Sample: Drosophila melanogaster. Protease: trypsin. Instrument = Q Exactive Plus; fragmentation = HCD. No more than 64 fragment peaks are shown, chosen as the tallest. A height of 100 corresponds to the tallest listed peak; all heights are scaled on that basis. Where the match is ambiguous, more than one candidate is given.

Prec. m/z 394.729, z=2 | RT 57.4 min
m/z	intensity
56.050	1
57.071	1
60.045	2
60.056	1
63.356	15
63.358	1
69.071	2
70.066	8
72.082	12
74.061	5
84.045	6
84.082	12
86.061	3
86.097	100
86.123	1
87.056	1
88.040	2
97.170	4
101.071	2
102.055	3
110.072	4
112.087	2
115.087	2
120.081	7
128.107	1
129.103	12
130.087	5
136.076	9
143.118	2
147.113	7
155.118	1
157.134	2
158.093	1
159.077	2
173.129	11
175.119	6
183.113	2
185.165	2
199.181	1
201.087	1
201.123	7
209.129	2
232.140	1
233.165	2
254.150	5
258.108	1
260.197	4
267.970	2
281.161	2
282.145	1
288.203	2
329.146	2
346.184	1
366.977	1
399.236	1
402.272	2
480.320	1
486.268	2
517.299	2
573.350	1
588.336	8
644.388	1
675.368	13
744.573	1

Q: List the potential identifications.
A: LSADAALK - 0.99

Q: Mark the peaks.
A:
86.097: imm(L/I)
675.368: y7
84.082: imm(K-NH3)
129.103: y1-H2O
173.129: a2
588.336: y6
147.113: y1
201.123: b2
254.150: b3-H2O
130.087: y1-NH3
260.197: y2
402.272: y4
517.299: y5
60.045: imm(S)
183.113: b2-H2O
329.146: int. ADAA
159.077: int. SA
88.040: imm(D)
258.108: int. ADA

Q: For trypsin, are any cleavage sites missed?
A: No missed cleavages.